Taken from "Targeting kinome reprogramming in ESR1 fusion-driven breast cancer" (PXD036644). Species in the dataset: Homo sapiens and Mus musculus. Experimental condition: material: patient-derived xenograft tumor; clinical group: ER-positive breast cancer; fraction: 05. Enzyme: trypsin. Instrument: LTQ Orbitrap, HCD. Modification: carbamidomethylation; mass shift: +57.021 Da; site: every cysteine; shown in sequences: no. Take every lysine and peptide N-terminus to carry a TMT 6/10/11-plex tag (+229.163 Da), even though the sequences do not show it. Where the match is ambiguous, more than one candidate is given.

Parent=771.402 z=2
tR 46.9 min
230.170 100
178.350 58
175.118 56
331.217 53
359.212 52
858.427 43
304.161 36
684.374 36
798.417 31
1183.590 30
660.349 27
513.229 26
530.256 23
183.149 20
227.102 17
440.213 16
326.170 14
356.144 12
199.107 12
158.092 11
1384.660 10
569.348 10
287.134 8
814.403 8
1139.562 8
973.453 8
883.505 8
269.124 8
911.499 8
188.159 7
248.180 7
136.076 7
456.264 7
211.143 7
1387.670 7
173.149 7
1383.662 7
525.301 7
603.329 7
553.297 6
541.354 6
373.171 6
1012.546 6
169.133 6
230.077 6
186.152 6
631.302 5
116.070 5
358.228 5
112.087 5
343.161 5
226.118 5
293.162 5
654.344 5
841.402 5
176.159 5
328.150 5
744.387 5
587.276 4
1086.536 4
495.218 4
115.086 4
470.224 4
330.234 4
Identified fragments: {"175.118": "y1 +R", "304.161": "y2 +E", "530.256": "y4 +PE", "631.302": "y5 +T", "744.387": "y6 +L", "858.427": "y7 +N", "973.453": "y8 +D", "1086.536": "y9 +I", "1183.590": "y10 +P", "359.212": "b1 +E", "456.264": "b2 +P", "569.348": "b3 +I", "684.374": "b4 +D", "798.417": "b5 +N", "911.499": "b6 +L", "1012.546": "b7 +T", "158.092": "y1-NH3", "287.134": "y2-NH3", "513.229": "y4-NH3", "841.402": "y7-NH3", "331.217": "a1", "541.354": "a3", "883.505": "a6", "183.149": "internal PI-CO", "199.107": "internal TP", "211.143": "internal PI", "227.102": "internal PE", "230.077": "internal DN", "326.170": "internal PID", "328.150": "internal TPE", "343.161": "internal IDN", "356.144": "internal PEE", "440.213": "internal PIDN", "553.297": "internal PIDNL", "654.344": "internal PIDNLT", "112.087": "immonium R-NH3", "230.170": "cleaved tag"}
Rank 1: EPIDNLTPEER
Certainty: 0.99
Next best: none
Modified residues: only the fixed ones | Matched intensity: 75% | Measured neutral mass: 1540.789 Da